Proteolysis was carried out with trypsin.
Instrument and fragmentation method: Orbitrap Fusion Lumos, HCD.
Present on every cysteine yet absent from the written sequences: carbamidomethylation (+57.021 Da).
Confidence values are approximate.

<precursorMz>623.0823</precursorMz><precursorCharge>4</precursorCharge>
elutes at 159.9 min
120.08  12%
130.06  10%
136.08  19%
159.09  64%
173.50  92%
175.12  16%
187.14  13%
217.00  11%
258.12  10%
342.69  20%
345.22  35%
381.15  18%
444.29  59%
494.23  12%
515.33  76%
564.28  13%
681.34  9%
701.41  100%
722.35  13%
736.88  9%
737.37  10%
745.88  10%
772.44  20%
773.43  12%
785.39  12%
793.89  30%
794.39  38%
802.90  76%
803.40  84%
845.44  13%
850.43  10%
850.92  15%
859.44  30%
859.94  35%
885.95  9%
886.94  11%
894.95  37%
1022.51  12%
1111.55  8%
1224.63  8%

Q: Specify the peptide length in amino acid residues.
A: Length: 21 residues.

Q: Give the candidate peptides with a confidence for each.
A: ENHIEVWERPLSNLAWAVAVR 99%

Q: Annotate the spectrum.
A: y6 at 701.41, b13++ isotope at 803.40, y5 at 515.33, b13++ at 802.90, W immonium at 159.09, y4 at 444.29, b13-NH3++ at 794.39, b15++ at 894.95, y3 at 345.22, b14++ isotope at 859.94, b13-H2O++ at 793.89, b14++ at 859.44, y6-NH3++ at 342.69, y7 at 772.44, b3 at 381.15, y1 at 175.12, b14-NH3++ at 850.92, b6 at 722.35, b4 at 494.23, AW internal at 258.12, b12-NH3++ at 737.37, b12++ at 745.88, b14-H2O++ at 850.43, b15-H2O++ at 885.95